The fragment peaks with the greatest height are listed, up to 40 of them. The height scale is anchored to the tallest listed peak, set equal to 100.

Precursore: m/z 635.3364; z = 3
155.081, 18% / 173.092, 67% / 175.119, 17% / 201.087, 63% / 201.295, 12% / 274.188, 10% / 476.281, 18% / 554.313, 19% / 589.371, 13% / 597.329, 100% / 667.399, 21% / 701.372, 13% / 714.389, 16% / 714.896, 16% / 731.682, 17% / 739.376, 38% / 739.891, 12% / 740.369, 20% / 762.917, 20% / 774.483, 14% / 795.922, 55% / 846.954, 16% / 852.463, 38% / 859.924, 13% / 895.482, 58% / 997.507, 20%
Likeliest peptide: AELIK[+114.0429]THHNDTELIR
Est. probability: 0.90
Modified residues: a diglycine remnant of ubiquitin on K5 | Theoretical neutral mass: 1902.9912 Da | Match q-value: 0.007 | From protein: GMP synthase [glutamine-hydrolyzing] (Gmps, Q3THK7) | Protein's organism: Mus musculus | Neutral mass: 1902.987 Da
Peak assignments: 173.092: a2 | 201.087: b2 | 795.922: y12++ | 852.463: y13++ | 739.376: y11++ | 997.507: y8 | 175.119: y1

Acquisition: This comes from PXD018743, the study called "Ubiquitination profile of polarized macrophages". The sample material stems from Mus musculus. Urea lysis, DTT reduction, iodoacetamide alkylation, trypsin digestion, C18 desalting, K-ε-GG antibody enrichment (PTMScan); nanoLC on 30 cm C18 column, Q Exactive Plus data-dependent top 10, positive mode. Sample conditions: material: macrophages; treatment: vehicle (PBS); extract: K-ε-GG ubiquitin remnant peptide enrichment. Cleaved with trypsin. Fragmentation was carried out by HCD.